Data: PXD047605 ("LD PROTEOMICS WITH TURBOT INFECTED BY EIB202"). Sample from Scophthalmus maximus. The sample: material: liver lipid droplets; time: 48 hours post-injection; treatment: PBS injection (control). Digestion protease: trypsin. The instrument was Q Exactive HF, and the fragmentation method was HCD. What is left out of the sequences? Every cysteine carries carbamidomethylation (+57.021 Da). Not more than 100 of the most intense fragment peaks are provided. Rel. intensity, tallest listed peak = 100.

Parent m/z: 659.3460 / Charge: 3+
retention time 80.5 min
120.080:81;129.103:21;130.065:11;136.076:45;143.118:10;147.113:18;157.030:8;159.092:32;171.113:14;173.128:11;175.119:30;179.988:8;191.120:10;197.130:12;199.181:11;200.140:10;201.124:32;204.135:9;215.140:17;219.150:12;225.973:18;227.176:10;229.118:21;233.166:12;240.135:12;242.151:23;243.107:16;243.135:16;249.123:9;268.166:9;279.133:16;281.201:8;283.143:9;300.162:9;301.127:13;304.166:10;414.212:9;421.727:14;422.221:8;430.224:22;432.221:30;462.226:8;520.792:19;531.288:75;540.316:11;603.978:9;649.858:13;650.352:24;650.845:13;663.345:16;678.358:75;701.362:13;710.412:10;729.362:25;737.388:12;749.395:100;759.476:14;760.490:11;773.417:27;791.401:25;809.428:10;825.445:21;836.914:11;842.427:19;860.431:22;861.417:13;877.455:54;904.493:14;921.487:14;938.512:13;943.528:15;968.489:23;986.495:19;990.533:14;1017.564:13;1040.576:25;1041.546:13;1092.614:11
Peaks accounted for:
175.119	y1 +R
304.166	y2 +E
432.221	y3 +Q
531.288	y4 +V
678.358	y5 +F
749.395	y6 +A
877.455	y7 +Q
990.533	y8 +L
809.428	y14 2+
729.362	b7
986.495	b10 +LGS
414.212	y3-H2O
860.431	y7-NH3
430.224	y7-H2O 2+
968.489	b10-H2O
701.362	a7
143.118	internal-LG-CO
171.113	internal-LG
173.128	internal-SL-CO
199.181	internal-LL-CO
201.124	internal-SL
215.140	internal-EL-CO
227.176	internal-LL
242.151	internal-LQ
243.135	internal-EL
283.143	internal-PGQ
120.080	imm(F)
Best candidate: FGPGQELLGSLQAFVQER
Confidence in the match: 0.99
Modifications: none; Elemental formula: C89H138N24O27; Intensity explained: 50%; Cleavages seen: 10 of 17; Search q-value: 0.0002; Neutral mass: 1975.016 Da
Probable co-eluting peptide: GANIQLLDLPGIIEGAAQGK, charge 3, m/z 660.04; its peaks: y1 147.113, y2 204.135, b3 243.107, y8 773.417, b8 825.445, y10 943.528, y11 1040.576, b11 1092.614